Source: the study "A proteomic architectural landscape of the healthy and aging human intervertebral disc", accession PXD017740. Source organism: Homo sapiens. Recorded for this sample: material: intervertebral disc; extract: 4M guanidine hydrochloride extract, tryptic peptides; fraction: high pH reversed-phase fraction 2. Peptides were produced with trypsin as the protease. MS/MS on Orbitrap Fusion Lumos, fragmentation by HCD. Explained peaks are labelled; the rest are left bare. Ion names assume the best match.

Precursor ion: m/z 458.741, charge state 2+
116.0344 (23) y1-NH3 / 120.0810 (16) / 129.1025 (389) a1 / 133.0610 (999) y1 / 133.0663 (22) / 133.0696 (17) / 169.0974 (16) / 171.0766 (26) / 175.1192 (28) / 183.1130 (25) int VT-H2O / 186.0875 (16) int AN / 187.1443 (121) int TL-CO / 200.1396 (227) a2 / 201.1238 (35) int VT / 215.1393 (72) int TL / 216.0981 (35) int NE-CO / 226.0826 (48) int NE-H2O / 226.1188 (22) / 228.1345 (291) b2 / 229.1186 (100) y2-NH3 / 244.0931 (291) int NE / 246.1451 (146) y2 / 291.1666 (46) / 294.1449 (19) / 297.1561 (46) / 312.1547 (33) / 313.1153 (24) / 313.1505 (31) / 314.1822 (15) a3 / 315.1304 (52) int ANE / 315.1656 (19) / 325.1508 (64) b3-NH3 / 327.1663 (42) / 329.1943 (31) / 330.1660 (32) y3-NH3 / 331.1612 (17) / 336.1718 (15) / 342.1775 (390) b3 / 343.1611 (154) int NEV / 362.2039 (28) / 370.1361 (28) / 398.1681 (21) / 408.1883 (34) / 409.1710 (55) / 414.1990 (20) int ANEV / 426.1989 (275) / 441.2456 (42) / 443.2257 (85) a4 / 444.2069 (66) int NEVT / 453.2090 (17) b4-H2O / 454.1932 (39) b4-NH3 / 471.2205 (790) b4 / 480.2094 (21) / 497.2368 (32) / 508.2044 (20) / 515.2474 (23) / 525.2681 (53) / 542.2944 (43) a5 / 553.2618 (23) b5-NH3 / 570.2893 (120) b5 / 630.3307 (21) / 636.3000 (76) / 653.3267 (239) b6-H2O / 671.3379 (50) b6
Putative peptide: [Carbamidomethyl]-VANEVTLN, 70%
Measured neutral mass: 915.467 Da